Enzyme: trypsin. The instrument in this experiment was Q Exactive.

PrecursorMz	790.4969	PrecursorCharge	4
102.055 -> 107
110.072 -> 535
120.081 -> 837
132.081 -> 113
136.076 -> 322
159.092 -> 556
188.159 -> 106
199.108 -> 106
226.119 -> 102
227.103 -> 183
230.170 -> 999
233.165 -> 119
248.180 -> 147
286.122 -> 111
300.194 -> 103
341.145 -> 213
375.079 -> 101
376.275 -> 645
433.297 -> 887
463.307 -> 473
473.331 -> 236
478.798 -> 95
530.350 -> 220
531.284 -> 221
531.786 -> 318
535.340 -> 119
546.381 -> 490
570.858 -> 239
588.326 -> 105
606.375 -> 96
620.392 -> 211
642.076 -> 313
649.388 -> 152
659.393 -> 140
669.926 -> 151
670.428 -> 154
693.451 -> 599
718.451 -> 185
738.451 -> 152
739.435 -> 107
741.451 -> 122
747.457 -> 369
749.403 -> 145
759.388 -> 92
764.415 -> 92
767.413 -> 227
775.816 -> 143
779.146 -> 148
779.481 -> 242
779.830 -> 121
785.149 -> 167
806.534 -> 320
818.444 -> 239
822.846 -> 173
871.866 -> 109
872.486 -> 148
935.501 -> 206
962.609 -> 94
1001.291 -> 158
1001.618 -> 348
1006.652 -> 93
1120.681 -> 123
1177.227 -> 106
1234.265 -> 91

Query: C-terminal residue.
K, that is, lysine.

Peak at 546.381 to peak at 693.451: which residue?
Subtraction gives 147.070, which matches the residue mass of phenylalanine (F) (147.068).

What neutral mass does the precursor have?
Using (m/z − 1.00728) × 4, the mass is 3157.958 Da.

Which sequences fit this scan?
- (+229.16)-VNRPFLIAVVLK(+229.16)DTQSIIFLGK(+229.16) (very strong, 99%)

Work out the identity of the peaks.
120.081: F immonium
230.170: tag ion
300.194: b3++
376.275: y1+
433.297: y2+
478.798: b6++
535.340: b7++
546.381: y3+
570.858: b8++
620.392: b9++
642.076: b13+++
669.926: b10++
670.428: b10++ isotope
693.451: y4+
718.451: b15+++
747.457: b16+++
785.149: b17+++
806.534: y5+
822.846: b18+++
871.866: b19+++
962.609: b13++
1001.618: y14-NH3++
1006.652: y7+
1120.681: b16++
1177.227: b17++

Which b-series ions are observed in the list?
b3, b6, b7, b8, b9, b10, b13, b15, b16, b17, b18 and b19.

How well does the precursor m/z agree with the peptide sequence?
m/z (calc) = 790.4964; error = +0.7 ppm.

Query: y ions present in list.
y1, y2, y3, y4, y5 and y7.